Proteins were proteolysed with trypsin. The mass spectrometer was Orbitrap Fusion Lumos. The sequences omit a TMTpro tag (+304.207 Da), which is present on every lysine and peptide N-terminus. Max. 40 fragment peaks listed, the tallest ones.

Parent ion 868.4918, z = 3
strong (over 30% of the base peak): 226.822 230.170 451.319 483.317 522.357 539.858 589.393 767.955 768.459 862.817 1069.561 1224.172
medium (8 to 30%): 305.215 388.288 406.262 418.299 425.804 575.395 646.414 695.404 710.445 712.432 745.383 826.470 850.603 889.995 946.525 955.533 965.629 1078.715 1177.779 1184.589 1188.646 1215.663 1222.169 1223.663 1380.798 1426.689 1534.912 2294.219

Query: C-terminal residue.
Lysine (K).

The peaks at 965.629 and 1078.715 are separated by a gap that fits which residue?
Gap of 113.086 observed, consistent with residue mass 113.084 for leucine or isoleucine (L/I).

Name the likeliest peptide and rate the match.
LKDLVNQDGGENW[Trp->Kynurenin]AK
Assignment confidence: fairly high, 90%

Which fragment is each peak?
305.215 [tag ion], 418.299 [b1], 425.804 [b2^2], 451.319 [y1], 483.317 [b3^2], 522.357 [y2], 539.858 [b4^2], 589.393 [b5^2], 646.414 [b6^2], 695.404 [y3-17], 710.445 [b7^2], 712.432 [y3], 767.955 [b8^2], 768.459 [b8^2+i], 826.470 [y4], 850.603 [b2], 862.817 [p-17^3], 946.525 [b12^2], 965.629 [b3], 1069.561 [y7], 1078.715 [b4], 1177.779 [b5], 1184.589 [y8], 1426.689 [y10], 1534.912 [b8]

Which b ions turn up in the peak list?
b1, b2, b3, b4, b5, b6, b7, b8 and b12.

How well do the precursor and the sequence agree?
From the calculated m/z, 868.4918, an error of 0.0 ppm follows.